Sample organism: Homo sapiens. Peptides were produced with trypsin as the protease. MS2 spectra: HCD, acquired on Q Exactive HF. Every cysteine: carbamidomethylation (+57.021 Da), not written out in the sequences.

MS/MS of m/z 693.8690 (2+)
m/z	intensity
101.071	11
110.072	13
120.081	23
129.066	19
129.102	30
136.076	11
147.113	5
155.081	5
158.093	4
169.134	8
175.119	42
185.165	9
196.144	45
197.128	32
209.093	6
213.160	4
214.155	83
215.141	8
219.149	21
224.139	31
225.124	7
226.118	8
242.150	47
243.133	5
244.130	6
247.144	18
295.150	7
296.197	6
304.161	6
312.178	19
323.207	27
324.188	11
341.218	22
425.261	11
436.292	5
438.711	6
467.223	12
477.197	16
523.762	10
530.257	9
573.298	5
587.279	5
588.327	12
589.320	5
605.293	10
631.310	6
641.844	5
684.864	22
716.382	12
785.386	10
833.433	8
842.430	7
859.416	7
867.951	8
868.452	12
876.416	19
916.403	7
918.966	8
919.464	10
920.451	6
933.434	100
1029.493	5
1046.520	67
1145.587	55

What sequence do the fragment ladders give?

The neutral mass is 1385.723 Da for the 2+ precursor at m/z 693.8690.

y ions, from the C-terminus, starting at water plus a proton (19.018):
y1 175.119: +156.101 = R
y2 312.178: +137.059 = H
y3 425.261: +113.083 = L/I
y4 588.327: +163.066 = Y
y5 716.382: +128.055 = Q
y6 876.416: +160.034 = C(+57.02)
y7 933.434: +57.018 = G
y8 1046.520: +113.086 = L/I
y9 1145.587: +99.067 = V
Intact peptide (MH+) less the final y ion: 241.14 = a gap (could be L/I + Q, in either order)

b series (read from the N-terminus; start 1.007, a proton):
b2 242.150: +241.143 = a gap (could be L/I + Q, in either order)
b3 341.218: +99.068 = V

Putting the steps together: <gap 241.143>VLGCQYLHR. This is not a full sequence. Each L may be isoleucine.

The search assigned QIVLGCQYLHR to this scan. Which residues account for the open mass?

241.143 = QI (calculated 241.143)
Total: 1385.724 Da calculated, 1385.723 Da from the precursor.

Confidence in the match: 99%
Fragment annotation: 101.071 -> a(1), 110.072 -> Imm-H, 136.076 -> Imm-Y, 158.093 -> y(1)-17, 175.119 -> y(1), 185.165 -> internal IV-28, 213.160 -> internal IV, 214.155 -> a(2), 224.139 -> b(2)-18, 225.124 -> b(2)-17, 242.150 -> b(2), 295.150 -> y(2)-17, 312.178 -> y(2), 323.207 -> b(3)-18, 324.188 -> b(3)-17, 341.218 -> b(3), 425.261 -> y(3), 436.292 -> b(4)-18, 438.711 -> y(6)^2, 467.223 -> y(7)^2, 523.762 -> y(8)^2, 573.298 -> y(9)^2, 588.327 -> y(4), 684.864 -> precursor-18^2, 716.382 -> y(5), 876.416 -> y(6), 916.403 -> y(7)-17, 933.434 -> y(7), 1029.493 -> y(8)-17, 1046.520 -> y(8), 1145.587 -> y(9)